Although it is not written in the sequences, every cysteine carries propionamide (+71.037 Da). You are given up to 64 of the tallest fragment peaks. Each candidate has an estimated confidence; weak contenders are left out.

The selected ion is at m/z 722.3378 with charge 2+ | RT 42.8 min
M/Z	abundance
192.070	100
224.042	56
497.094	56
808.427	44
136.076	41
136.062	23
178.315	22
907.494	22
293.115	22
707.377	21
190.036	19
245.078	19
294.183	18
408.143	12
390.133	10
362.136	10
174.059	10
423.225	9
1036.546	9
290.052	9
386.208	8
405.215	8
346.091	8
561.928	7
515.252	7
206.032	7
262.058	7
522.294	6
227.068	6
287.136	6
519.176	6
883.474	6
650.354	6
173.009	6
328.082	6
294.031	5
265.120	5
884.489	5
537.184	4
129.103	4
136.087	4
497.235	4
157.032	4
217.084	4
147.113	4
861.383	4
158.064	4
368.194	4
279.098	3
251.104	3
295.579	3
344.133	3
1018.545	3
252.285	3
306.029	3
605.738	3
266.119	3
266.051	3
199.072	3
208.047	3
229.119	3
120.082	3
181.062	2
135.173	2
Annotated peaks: y1 +K 147.113; y2 +F 294.183; y3 +E 423.225; y4 +V 522.294; y6 +GA 650.354; y7 +G 707.377; y8 +T 808.427; y9 +V 907.494; y10 +E 1036.546; b2 +ED 245.078; b3 +Y 408.143; b4 +E 537.184; y1-H2O 129.103; y3-H2O 405.215; b2-H2O 227.068; b3-H2O 390.133; b4-H2O 519.176; a2 217.084; internal TGGA 287.136; imm. F 120.082; imm. Y 136.076
Top hit: EDYEVTGGAVEFK
Assignment confidence: 99%
Share of listed intensity explained: 36%; Bond coverage: 10 of 12; Precursor neutral mass: 1442.661 Da; Order not fixed by the main ion series: E1-D2, G8-A9

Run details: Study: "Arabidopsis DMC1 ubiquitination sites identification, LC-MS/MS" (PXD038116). The study asks how the meiotic recombinase DMC1 of Arabidopsis is ubiquitinated and degraded. Recombinant DMC1 expressed in and purified from E. coli was ubiquitinated in vitro and analysed by LC-MS/MS to map ubiquitinated lysines. The sample: organism: Arabidopsis thaliana; material: recombinant DMC1 protein purified from Escherichia coli; treatment: in vitro ubiquitination assay. Proteins were proteolysed with trypsin. The instrument used was Orbitrap Fusion Lumos.